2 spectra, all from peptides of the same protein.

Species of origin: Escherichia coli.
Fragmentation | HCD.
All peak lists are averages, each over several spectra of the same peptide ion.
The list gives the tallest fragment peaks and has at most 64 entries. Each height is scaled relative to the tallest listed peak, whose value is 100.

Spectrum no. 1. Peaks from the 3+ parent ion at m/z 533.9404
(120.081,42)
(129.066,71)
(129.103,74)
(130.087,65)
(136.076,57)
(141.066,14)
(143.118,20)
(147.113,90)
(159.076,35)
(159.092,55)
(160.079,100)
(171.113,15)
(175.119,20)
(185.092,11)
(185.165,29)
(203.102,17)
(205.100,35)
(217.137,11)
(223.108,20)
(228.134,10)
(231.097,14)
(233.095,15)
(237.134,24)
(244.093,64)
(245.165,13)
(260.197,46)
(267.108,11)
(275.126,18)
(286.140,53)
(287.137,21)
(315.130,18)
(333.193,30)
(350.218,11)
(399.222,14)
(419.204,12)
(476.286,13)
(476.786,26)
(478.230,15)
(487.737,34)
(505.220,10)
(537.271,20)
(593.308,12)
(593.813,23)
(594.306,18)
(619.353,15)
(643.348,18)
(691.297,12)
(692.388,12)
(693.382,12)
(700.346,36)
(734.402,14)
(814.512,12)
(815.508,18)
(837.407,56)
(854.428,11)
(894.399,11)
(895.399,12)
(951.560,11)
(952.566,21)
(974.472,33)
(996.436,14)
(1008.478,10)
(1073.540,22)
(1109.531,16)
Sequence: GADAVIVHHGYFWK
ID confidence: 0.99
Matched peaks: 120.08 [Imm-F] | 129.07 [b2] | 129.10 [y1-H2O] | 130.09 [y1-NH3] | 136.08 [Imm-Y] | 143.12 [int(AV-CO)] | 147.11 [y1] | 159.09 [Imm-W] | 171.11 [int(AV)] | 237.13 [int(VH)] | 244.09 [b3] | 275.13 [int(HH)] | 286.14 [int(DAV)] | 287.14 [a4] | 315.13 [b4] | 333.19 [y2] | 350.22 [int(IVH)] | 399.22 [int(DAVI)] | 419.20 [y6++] | 487.74 [y7++] | 505.22 [int(HGYF)] | 537.27 [y8++] | 593.81 [y9++] | 594.31 [y9++ isotope] | 700.35 [y5] | 837.41 [y6] | 974.47 [y7] | 1073.54 [y8]

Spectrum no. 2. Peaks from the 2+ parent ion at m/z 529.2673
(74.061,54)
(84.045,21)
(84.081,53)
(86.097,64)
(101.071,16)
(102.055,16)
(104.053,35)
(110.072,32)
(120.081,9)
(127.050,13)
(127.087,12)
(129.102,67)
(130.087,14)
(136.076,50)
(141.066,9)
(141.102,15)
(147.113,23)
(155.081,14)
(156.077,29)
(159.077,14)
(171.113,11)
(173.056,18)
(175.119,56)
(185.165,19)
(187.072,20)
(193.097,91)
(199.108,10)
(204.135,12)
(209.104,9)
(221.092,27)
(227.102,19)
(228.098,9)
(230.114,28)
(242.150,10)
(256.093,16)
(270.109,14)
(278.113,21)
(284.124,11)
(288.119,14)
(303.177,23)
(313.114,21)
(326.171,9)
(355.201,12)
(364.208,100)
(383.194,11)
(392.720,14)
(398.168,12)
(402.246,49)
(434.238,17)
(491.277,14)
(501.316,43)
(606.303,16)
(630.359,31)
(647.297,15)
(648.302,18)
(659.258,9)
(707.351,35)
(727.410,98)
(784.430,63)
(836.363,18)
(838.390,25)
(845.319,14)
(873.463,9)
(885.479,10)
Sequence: GDTGPEVVQR
ID confidence: 0.99
Matched peaks: 74.06 [Imm-T] | 84.05 [Imm-E-H2O] | 101.07 [Imm-Q] | 102.06 [Imm-E] | 173.06 [b2] | 175.12 [y1] | 256.09 [b3-H2O] | 284.12 [int(GPE)] | 303.18 [y2] | 313.11 [b4-H2O] | 326.17 [int(PEV)] | 355.20 [y6-H2O++] | 364.21 [y6++] | 383.19 [int(GPEV)] | 392.72 [y7++] | 402.25 [y3] | 434.24 [y8-H2O++] | 501.32 [y4] | 630.36 [y5] | 727.41 [y6] | 784.43 [y7] | 885.48 [y8]

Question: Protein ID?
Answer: GTP cyclohydrolase 1 type 2 homolog (ybgI, P0AFP6).

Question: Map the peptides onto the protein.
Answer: GADAVIVHHGYFWK (56-69), GDTGPEVVQR (158-167).

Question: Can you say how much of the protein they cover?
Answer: Covered residues: 24/247 (10%).